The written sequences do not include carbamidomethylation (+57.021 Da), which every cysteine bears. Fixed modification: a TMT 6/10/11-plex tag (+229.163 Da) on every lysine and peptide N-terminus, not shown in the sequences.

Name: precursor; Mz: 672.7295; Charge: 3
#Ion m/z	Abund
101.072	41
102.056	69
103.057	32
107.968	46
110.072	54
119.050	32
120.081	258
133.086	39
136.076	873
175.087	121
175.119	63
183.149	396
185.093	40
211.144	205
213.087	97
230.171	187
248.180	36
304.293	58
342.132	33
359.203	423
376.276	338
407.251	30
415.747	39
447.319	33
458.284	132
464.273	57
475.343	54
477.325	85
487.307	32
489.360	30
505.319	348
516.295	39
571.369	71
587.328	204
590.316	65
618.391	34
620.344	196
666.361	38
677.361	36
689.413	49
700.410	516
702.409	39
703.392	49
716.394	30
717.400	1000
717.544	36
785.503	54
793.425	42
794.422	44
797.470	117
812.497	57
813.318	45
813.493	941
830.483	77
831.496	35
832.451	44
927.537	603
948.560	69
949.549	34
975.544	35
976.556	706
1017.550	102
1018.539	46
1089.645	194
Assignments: 376.276 = y1 +K | 505.319 = y2 +E | 620.344 = y3 +D | 717.400 = y4 +P | 359.203 = y4++ | 830.483 = y5 +L | 415.747 = y5++ | 927.537 = y6 +P | 464.273 = y6++ | 458.284 = b2 +LD | 587.328 = b3 +Q[Deamidated] | 700.410 = b4 +L | 813.493 = b5 +I | 976.556 = b6 +Y | 1089.645 = b7 +I | 487.307 = y2-H2O | 785.503 = a5 | 948.560 = a6 | 183.149 = internal IP-CO | 185.093 = internal PD-CO | 211.144 = internal IP | 213.087 = internal PD | 342.132 = internal PDE | 102.056 = immonium E | 136.076 = immonium Y | 230.171 = cleaved tag
Interpretation: LDQ[Deamidated]LIYIPLPDEK
Posterior probability: 0.99
Mods: deamidation on Q3 | Monoisotopic mass: 2015.1596 Da | Precursor error: +3.5 ppm | Intensity explained: 79% | Cleavages seen: 11 of 12 | Organism: Rattus norvegicus | Order not shown by the fragments: L1-D2

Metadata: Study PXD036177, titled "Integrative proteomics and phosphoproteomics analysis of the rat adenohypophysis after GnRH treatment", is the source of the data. The sample comes from Rattus norvegicus. Recorded for this sample: material: adenohypophysis; multiplexed conditions: negative control and GnRH (gonadorelin) treated. The protein sample was treated with trypsin for digestion. Instrument = Q Exactive HF; fragmentation = HCD.